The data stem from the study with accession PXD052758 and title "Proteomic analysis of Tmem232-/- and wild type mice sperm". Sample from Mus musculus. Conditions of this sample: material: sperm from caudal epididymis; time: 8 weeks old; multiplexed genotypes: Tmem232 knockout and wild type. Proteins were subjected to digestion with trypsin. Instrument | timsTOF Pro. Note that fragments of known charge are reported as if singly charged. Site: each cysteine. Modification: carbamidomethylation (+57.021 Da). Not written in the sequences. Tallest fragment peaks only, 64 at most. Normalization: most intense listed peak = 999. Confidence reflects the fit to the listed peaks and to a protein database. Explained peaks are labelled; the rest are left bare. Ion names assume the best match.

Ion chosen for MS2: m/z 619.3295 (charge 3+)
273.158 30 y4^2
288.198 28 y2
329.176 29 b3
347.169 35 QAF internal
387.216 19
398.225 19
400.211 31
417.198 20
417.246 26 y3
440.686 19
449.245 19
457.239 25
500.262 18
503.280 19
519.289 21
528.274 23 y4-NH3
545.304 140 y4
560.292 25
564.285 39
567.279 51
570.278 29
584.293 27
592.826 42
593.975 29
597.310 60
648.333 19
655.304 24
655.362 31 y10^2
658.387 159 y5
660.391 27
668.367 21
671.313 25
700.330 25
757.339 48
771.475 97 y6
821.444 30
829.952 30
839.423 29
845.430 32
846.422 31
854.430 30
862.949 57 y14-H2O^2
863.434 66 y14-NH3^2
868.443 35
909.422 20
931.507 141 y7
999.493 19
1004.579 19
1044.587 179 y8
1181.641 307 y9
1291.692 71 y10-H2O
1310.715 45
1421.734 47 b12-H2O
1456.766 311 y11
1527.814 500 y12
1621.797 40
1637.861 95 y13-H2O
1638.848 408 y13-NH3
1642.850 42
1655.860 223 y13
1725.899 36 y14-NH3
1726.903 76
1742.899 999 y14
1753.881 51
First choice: ISQAFQHLCLLQEIR, very high, 99%
PTMs: only the fixed ones
Molecular formula: C82H134N24O23S
Calculated mass: 1854.9774 Da
Precursor mass error: -5.8 ppm
Organism: Mus musculus
Measured neutral mass: 1854.967 Da